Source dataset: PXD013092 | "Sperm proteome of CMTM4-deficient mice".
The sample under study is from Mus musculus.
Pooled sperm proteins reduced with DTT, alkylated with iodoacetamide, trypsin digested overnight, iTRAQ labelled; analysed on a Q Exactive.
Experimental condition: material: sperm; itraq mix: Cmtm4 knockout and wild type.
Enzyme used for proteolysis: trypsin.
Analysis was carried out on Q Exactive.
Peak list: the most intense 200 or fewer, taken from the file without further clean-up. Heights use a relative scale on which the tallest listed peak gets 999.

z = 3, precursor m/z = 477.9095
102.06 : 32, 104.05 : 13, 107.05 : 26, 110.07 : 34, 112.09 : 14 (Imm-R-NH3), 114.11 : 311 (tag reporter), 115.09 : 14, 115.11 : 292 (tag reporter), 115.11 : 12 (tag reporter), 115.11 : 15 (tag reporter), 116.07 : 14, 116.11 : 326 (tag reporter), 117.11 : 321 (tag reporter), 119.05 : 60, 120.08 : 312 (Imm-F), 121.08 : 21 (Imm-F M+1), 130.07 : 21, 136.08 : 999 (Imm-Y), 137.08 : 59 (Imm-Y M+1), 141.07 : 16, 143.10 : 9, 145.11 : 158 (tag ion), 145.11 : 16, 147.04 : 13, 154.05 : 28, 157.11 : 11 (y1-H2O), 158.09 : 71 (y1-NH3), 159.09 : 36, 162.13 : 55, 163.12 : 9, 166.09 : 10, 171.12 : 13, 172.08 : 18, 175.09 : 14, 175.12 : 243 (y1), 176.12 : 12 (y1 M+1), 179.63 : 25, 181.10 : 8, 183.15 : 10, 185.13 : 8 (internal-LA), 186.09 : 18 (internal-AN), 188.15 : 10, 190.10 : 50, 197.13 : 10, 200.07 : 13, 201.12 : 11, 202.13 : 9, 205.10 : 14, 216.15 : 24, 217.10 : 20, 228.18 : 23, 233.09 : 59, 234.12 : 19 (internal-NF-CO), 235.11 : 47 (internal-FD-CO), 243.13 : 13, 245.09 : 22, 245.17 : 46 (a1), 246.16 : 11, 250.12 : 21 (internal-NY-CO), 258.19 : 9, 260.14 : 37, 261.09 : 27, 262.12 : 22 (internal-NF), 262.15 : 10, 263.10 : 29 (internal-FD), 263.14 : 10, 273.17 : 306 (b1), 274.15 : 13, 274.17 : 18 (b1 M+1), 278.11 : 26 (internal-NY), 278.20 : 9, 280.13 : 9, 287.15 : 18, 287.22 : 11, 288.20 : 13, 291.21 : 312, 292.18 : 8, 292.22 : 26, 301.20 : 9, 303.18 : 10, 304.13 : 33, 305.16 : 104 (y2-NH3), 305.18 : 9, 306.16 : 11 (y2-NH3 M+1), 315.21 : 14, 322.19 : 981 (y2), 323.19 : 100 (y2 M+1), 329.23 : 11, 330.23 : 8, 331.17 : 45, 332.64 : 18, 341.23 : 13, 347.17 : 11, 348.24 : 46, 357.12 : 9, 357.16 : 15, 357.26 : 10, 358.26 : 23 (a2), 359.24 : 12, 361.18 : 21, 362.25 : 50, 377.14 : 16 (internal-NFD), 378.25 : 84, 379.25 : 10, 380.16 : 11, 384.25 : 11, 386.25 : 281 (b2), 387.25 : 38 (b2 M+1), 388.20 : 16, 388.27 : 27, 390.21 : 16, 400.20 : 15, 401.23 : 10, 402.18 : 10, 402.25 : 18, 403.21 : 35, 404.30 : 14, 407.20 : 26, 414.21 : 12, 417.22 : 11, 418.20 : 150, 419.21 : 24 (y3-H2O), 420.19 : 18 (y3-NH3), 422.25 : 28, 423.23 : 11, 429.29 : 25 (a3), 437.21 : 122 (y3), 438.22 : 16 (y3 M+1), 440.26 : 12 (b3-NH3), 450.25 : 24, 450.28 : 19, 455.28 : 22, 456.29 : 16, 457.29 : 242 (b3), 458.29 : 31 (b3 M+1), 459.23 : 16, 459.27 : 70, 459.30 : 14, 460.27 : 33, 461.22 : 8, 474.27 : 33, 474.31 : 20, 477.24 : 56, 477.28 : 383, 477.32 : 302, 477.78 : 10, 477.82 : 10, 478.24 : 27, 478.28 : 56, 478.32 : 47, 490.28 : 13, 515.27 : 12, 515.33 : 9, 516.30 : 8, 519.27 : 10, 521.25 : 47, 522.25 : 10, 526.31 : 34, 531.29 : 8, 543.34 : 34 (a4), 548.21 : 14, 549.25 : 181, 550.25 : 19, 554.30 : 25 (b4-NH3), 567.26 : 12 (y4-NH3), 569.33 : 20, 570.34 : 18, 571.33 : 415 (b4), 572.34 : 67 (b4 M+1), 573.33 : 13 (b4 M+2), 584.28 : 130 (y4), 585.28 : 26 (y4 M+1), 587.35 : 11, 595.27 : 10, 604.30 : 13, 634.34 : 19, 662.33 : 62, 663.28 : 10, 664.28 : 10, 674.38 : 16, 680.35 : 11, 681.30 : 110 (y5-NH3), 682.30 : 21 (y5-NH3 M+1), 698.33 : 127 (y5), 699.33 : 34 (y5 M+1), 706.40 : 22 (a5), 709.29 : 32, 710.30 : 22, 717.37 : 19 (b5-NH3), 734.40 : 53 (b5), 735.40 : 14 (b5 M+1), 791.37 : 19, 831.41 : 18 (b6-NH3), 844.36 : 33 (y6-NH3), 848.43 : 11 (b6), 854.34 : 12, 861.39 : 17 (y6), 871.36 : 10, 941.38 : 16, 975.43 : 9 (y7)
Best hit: [+144.1021]-QLANYNFDFR (confidence 99%)
Chemical formula: C63[13C]3H94N17[15N]O18
Monoisotopic mass: 1430.7064 Da
Precursor error: +0.2 ppm
Explained intensity: 64%
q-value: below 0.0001
Taxon: Mus musculus
Measured neutral mass: 1430.707 Da
Stretches of unproven order: none